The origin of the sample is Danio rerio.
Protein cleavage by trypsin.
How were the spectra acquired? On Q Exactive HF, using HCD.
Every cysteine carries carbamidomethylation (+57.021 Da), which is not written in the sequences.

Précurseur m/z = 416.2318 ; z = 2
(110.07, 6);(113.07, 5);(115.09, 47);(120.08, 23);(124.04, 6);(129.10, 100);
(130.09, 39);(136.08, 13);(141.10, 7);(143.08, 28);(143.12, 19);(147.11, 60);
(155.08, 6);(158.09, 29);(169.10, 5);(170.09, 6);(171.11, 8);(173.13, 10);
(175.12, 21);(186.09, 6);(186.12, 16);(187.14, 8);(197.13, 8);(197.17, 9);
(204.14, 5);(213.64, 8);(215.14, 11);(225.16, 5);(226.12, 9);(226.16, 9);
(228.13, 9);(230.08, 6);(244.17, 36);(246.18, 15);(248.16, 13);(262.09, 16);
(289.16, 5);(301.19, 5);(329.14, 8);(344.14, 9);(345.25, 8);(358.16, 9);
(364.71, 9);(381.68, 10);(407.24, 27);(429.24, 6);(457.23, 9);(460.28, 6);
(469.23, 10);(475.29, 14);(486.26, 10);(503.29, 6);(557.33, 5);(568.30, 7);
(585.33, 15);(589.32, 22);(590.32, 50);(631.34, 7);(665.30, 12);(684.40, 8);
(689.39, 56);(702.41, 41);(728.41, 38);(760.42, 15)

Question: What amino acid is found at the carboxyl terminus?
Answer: K, that is, lysine.

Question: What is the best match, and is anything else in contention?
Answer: AAVDNLTK (99%)

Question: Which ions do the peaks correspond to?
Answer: {"a2": 115.09, "y1-H2O": 129.10, "y1-NH3": 130.09, "b2": 143.08, "y1": 147.11, "y2": 248.16, "int VDN": 329.14, "y4": 475.29, "y5": 590.32, "y6": 689.39, "y7": 760.42}

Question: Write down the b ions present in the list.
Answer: b2.

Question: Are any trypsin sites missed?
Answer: Zero missed sites.